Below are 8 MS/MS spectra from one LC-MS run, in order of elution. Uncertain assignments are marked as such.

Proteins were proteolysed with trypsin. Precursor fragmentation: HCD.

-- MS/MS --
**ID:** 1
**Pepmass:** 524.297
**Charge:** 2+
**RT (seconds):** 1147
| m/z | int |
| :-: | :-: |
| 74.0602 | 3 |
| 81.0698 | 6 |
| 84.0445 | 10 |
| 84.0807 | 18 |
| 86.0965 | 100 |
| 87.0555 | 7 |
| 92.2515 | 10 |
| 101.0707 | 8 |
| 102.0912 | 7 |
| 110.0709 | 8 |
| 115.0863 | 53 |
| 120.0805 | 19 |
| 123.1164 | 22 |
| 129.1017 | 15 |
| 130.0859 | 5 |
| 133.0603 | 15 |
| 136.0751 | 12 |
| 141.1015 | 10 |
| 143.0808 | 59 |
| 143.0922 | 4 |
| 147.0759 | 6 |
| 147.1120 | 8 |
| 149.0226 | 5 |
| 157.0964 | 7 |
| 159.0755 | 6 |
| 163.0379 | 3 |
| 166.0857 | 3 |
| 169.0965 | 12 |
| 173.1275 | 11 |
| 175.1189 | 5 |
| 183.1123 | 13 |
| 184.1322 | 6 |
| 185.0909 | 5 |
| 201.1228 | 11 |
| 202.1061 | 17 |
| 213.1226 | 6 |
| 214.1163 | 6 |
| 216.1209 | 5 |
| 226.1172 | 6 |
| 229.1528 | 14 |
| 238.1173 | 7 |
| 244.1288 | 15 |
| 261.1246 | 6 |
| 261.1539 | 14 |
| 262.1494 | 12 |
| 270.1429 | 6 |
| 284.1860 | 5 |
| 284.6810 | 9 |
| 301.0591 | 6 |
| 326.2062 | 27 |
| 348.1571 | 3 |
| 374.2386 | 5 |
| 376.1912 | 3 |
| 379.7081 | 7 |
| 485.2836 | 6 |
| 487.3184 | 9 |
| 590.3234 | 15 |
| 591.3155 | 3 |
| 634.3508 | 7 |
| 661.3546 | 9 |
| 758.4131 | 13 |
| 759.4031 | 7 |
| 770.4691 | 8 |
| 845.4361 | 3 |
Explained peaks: 147.1120 (y1 +K) | 261.1539 (y2 +N) | 374.2386 (y3 +L) | 487.3184 (y4 +L) | 634.3508 (y5 +M[Oxidation]) | 143.0808 (b2 +AA) | 214.1163 (b3 +A) | 129.1017 (y1-18) | 130.0859 (y1-17) | 244.1288 (y2-17) | 770.4691 (y7-64) | 115.0863 (a2) | 348.1571 (int SLM[Oxidation]) | 84.0807 (imm. K-17) | 86.0965 (imm. L/I) | 87.0555 (imm. N)
Possible sequences: {"AAASLM[Oxidation]LLNK": "99%"}
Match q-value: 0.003
Order not fixed by the main ion series: S4-L5

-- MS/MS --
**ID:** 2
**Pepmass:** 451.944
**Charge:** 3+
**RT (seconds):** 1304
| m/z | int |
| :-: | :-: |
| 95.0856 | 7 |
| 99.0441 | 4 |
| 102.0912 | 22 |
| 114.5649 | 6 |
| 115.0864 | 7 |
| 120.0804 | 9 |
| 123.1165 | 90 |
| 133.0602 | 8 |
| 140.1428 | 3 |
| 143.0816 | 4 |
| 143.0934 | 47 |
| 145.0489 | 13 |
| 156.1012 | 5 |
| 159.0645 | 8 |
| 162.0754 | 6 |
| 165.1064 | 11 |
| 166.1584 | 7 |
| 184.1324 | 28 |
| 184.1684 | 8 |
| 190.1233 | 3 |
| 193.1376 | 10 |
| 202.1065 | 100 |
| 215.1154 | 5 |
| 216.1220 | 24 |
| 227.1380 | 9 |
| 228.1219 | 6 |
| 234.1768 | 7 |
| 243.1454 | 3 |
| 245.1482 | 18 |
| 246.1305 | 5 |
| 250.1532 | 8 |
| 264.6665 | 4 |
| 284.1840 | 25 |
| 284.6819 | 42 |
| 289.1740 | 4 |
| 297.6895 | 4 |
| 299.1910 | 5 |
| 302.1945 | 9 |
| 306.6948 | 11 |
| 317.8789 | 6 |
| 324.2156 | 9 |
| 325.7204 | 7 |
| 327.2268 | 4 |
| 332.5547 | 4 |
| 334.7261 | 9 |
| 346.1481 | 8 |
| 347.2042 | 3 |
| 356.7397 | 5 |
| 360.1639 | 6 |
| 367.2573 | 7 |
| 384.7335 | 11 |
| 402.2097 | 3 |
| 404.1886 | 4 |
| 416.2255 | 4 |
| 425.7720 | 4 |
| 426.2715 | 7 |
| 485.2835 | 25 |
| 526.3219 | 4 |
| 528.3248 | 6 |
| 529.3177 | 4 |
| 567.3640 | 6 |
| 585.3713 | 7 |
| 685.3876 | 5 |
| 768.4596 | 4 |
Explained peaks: 685.3876 (y6) | 485.2835 (y9^2 +GRA) | 299.1910 (b6^2) | 228.1219 (y4-18^2)
Possible sequences: {"KAALGRALVSNPR via the M+1 peak": "20%", "SALLERALARPR via the M+1 peak": "15%"}
More than one sequence is compatible with the scan.

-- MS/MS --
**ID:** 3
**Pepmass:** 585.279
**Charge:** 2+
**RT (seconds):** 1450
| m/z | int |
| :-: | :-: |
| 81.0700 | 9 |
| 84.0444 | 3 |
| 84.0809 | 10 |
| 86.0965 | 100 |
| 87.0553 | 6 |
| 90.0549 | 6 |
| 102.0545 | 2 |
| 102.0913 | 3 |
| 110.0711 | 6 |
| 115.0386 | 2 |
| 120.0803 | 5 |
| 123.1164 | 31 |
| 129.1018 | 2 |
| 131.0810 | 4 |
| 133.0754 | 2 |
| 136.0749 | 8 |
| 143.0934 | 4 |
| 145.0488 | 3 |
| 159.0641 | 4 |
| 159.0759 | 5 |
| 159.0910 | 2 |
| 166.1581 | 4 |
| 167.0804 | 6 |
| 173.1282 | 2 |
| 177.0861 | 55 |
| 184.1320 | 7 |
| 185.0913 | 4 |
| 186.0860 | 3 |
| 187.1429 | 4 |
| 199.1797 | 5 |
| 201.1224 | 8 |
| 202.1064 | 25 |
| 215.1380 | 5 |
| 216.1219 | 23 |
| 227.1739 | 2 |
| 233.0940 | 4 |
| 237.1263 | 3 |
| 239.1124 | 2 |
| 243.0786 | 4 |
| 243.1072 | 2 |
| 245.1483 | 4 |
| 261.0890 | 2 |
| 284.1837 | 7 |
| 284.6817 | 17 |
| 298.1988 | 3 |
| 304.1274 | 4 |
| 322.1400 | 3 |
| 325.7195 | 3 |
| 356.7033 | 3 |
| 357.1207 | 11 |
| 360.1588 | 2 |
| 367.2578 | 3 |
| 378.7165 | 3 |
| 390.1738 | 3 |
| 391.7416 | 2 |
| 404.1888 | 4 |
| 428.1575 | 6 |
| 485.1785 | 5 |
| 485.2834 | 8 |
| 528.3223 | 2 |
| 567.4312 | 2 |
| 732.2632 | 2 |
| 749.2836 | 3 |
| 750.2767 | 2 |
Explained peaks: 90.0549 (y1 +A) | 177.0861 (y2 +S) | 261.0890 (b2 +EM) | 159.0759 (y2-18) | 243.0786 (b2-18) | 357.1207 (b3-18) | 428.1575 (b4-18) | 485.1785 (b5-18) | 749.2836 (b7-18) | 750.2767 (b7-17) | 102.0545 (a1) | 233.0940 (a2) | 173.1282 (int IS-28) | 186.0860 (int NA) | 187.1429 (int TL-28) | 199.1797 (int LI-28) | 201.1224 (int IS) | 215.1380 (int TL) | 227.1739 (int LI) | 243.1072 (int NAG) | 304.1274 (int GYT-18) | 322.1400 (int GYT) | 84.0444 (imm. E-18) | 86.0965 (imm. L/I) | 87.0553 (imm. N) | 136.0749 (imm. Y)
Possible sequences: {"EMNAGYTLISA": "40%"}

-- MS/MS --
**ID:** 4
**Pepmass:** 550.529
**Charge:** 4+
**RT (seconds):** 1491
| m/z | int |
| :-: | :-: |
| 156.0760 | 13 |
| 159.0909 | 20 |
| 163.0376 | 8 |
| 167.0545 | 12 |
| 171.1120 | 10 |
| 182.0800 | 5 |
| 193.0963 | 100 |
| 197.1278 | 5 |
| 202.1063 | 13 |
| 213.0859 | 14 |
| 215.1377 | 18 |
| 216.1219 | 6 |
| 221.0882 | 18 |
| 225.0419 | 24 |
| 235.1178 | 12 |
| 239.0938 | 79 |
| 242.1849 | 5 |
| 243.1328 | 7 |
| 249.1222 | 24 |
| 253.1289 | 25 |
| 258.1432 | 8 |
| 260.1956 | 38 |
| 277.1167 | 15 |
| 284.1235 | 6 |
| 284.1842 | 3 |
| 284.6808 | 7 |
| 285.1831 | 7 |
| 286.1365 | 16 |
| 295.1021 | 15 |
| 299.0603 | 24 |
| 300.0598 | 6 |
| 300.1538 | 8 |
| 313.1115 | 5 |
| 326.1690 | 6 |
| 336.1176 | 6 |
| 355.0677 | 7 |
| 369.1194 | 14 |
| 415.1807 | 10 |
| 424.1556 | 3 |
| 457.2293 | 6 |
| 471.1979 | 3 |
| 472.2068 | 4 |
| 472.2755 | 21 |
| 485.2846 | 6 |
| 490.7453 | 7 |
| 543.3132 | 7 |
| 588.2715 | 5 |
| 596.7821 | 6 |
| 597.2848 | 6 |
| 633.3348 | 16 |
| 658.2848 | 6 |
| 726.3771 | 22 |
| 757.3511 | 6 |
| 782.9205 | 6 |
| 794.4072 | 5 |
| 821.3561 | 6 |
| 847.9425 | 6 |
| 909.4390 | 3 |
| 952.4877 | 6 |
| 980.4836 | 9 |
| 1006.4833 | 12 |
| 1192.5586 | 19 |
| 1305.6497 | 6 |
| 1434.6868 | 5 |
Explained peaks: 260.1956 (y2 +LK) | 472.2755 (y4 +PD) | 543.3132 (y5 +A) | 633.3348 (y12^2) | 726.3771 (y13^2 +W) | 782.9205 (y14^2 +I) | 221.0882 (b2 +GY) | 336.1176 (b3 +D) | 242.1849 (y2-18) | 193.0963 (a2) | 284.1235 (int APD) | 286.1365 (int DGI) | 300.1538 (int GIE) | 326.1690 (int PDL) | 415.1807 (int DGIE) | 457.2293 (int WGGR) | 159.0909 (imm. W)
Possible sequences: {"GYDGIEIWGGRPHAFAPDLK": "90%"}
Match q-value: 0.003
Order not fixed by the main ion series: G1-Y2, G4-E6, G9-F15, P17-D18, L19-K20

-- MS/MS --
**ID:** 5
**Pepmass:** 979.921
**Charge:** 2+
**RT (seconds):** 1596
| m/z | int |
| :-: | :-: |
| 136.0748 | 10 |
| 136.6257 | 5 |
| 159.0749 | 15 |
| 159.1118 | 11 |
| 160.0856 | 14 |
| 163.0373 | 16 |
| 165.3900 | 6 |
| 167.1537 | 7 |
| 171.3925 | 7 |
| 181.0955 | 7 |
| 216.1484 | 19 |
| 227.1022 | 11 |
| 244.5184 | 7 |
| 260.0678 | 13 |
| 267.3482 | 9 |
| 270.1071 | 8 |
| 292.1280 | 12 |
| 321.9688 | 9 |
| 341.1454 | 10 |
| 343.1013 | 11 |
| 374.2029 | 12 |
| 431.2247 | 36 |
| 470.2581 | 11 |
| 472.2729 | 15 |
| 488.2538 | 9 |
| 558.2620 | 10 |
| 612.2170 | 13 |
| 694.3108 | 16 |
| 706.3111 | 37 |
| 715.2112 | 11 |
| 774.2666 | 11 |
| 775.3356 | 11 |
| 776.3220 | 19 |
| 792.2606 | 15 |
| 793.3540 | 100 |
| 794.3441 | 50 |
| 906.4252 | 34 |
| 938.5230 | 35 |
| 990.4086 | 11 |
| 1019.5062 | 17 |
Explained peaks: none made
Possible sequences: no reliable match

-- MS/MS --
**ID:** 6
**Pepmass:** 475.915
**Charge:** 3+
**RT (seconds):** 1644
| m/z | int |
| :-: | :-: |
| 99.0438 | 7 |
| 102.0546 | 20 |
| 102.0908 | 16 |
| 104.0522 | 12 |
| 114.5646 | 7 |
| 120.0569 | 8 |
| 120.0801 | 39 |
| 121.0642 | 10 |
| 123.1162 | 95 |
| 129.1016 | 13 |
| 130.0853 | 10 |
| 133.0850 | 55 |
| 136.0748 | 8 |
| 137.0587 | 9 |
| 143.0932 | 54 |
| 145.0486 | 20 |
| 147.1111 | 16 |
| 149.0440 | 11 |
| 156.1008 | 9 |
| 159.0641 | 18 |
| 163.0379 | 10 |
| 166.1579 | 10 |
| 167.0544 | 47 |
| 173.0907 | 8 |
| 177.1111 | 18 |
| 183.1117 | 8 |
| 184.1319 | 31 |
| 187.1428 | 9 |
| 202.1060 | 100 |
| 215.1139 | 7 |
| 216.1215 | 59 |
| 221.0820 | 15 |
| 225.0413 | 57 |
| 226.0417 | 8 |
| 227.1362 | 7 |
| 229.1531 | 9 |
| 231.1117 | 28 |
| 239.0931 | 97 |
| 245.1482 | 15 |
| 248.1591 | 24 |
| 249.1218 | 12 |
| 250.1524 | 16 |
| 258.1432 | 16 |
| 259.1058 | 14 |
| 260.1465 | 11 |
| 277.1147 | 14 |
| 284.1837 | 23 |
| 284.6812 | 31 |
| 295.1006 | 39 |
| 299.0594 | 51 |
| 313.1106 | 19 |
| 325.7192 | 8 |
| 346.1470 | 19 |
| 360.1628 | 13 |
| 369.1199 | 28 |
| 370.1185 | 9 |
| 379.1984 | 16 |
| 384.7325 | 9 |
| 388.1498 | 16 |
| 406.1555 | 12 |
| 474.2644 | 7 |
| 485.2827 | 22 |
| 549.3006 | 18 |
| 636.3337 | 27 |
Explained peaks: 147.1111 (y1 +K) | 248.1591 (y2 +T) | 379.1984 (y3 +M) | 549.3006 (y5 +GL) | 636.3337 (y6 +S) | 277.1147 (b2 +EF) | 406.1555 (b3 +E) | 129.1016 (y1-18) | 130.0853 (y1-17) | 474.2644 (y4-18) | 259.1058 (b2-18) | 388.1498 (b3-18) | 102.0546 (a1) | 249.1218 (a2) | 104.0522 (imm. M) | 120.0801 (imm. F)
Possible sequences: {"EFEVATISGLMTK": "95%"}
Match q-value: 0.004
Order not fixed by the main ion series: E1-F2, V4-I7, G9-L10

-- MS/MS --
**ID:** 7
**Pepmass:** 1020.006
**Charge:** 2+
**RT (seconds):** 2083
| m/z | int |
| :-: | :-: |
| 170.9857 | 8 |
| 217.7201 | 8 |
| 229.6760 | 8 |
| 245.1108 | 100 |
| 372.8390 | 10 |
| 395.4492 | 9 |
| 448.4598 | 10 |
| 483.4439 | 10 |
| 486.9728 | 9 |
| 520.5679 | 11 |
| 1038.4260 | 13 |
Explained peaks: 245.1108 (y2 +EP)
Possible sequences: {"AMQEEFYLELKEGLLEP": "60%"}

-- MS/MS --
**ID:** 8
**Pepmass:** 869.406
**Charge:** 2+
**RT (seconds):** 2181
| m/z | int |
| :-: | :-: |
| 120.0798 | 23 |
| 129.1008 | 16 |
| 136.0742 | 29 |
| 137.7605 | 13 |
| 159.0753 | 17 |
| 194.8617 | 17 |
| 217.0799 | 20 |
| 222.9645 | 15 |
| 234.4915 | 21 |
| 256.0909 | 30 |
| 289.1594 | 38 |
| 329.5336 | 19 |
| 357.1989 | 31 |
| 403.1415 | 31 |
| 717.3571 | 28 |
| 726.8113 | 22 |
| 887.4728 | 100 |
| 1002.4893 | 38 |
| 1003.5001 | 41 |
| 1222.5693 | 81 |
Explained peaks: 289.1594 (y3 +GGR) | 717.3571 (y6 +EIW) | 887.4728 (y8 +GI) | 1002.4893 (y9 +D) | 1222.5693 (y11 +GY) | 403.1415 (b4) | 256.0909 (b3-18) | 159.0753 (a2) | 217.0799 (int SE) | 136.0742 (imm. Y) | 1003.5001 (y9 13C)
Possible sequences: {"DASELGYDGIEIWGGR": "90%"}
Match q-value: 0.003
Order not fixed by the main ion series: D1-E4, G6-Y7, G9-I10, E11-W13, G14-R16